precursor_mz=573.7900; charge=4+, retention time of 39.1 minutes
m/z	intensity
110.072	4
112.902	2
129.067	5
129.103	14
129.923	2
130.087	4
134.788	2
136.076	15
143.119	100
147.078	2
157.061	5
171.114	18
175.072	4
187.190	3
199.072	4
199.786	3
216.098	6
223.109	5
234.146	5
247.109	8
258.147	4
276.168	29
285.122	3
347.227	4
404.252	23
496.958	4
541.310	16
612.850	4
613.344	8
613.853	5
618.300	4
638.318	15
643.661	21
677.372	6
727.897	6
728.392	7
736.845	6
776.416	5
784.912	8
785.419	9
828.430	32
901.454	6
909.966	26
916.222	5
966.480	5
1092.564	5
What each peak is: 234.146 y2 | 347.227 y3 | 404.252 y4 | 541.310 y5 | 612.850 y10^2 | 677.372 y11^2 | 727.897 y12^2 | 784.912 y13^2 | 828.430 y14^2 | 909.966 y15^2 | 171.114 b2 | 258.147 b3 | 129.103 y1-H2O | 130.087 y1-NH3 | 901.454 y15-NH3^2 | 618.300 b6-H2O | 143.119 a2 | 147.078 int SS-CO | 157.061 int SS-H2O | 175.072 int SS | 216.098 int SQ | 110.072 imm H | 136.076 imm Y | 785.419 y13^2 iso1
ID: GISSQYSNTEERLWVHGLSK picked at isotope +1 (prob. 50%); or GISSQ(+0.98)YSNTEERLWVHGLSK (prob. 40%)
Protein's organism: Homo sapiens; Observed mass: 2291.131 Da (M+1 peak)

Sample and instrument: Biological source: Homo sapiens. Peptides were produced with trypsin as the protease. For these spectra the fragmentation method was HCD.